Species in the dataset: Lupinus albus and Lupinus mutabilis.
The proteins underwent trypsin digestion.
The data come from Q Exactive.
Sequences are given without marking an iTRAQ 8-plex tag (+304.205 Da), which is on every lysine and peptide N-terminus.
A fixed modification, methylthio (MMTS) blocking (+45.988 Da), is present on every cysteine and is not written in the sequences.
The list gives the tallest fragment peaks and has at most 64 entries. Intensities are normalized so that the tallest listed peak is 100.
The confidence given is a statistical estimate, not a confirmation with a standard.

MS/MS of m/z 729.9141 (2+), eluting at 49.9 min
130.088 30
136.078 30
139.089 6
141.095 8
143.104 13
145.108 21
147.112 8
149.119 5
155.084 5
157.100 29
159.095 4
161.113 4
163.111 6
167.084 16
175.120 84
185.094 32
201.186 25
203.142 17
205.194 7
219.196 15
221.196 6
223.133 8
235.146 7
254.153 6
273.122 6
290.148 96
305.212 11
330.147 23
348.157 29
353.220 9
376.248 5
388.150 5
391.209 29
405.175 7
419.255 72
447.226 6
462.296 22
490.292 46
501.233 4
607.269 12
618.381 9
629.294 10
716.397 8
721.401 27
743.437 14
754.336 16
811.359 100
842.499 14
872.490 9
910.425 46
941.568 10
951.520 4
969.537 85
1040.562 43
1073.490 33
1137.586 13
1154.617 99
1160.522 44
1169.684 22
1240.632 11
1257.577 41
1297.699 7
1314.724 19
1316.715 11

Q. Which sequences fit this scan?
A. NAPGVVVIDDR (0.99)

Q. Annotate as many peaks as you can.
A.
175.120 → y1
254.153 → internal PGV
273.122 → y2-NH3
290.148 → y2
305.212 → whole tag
353.220 → internal PGVV
388.150 → y3-NH3
405.175 → y3
419.255 → b1
462.296 → a2
490.292 → b2
501.233 → y4-NH3
716.397 → y6
721.401 → p-NH3++
743.437 → b5
842.499 → b6
872.490 → y8
941.568 → b7
951.520 → y9-H2O
969.537 → y9
1040.562 → y10
1169.684 → b9

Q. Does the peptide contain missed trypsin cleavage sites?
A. None were missed.

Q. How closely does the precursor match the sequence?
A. The m/z should be 729.9145 in theory, so the error is -0.6 ppm.